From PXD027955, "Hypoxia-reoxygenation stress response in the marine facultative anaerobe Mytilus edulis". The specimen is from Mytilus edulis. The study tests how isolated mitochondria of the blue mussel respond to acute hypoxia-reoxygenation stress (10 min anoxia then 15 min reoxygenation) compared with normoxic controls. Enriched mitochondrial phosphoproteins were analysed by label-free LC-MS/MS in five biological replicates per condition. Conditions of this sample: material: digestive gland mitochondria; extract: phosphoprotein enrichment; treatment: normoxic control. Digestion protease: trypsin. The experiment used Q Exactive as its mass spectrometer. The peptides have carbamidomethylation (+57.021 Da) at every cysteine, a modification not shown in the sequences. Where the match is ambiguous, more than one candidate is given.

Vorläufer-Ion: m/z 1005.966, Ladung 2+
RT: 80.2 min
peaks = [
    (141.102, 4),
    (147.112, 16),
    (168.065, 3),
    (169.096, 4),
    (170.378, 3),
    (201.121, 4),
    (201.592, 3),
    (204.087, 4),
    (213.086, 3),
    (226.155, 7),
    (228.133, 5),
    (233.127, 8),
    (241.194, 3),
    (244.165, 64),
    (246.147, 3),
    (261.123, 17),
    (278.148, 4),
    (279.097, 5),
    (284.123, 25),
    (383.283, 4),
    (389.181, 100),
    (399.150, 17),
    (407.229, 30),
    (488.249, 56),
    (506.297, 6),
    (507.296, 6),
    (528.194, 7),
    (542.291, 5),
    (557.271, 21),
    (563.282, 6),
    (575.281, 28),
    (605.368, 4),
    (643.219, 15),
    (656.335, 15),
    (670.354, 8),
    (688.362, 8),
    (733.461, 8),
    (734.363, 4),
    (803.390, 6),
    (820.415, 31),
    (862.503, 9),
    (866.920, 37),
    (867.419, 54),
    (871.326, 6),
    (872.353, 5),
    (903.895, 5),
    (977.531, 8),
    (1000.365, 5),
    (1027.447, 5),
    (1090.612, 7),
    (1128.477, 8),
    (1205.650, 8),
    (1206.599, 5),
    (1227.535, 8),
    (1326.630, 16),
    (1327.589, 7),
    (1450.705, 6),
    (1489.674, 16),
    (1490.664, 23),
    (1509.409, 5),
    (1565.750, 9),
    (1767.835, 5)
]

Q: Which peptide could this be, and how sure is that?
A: YDPADDEDLDEKVVYPK
ID confidence: 99%
Close rivals: none in contention

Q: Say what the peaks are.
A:
m/z 244.165: y2
m/z 867.419: y15++ iso1
m/z 866.920: y15++
m/z 407.229: y3
m/z 284.123: int(DPA)
m/z 399.150: int(DPAD)
m/z 147.112: y1
m/z 643.219: int(PADDED)
m/z 862.503: y7
m/z 733.461: y6
m/z 977.531: y8
m/z 1205.650: y10
m/z 528.194: int(PADDE)
m/z 226.155: y2-H2O
m/z 1090.612: y9
m/z 506.297: y4
m/z 279.097: b2
m/z 605.368: y5

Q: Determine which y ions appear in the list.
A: y1, y2, y3, y4, y5, y6, y7, y8, y9, y10 and y15.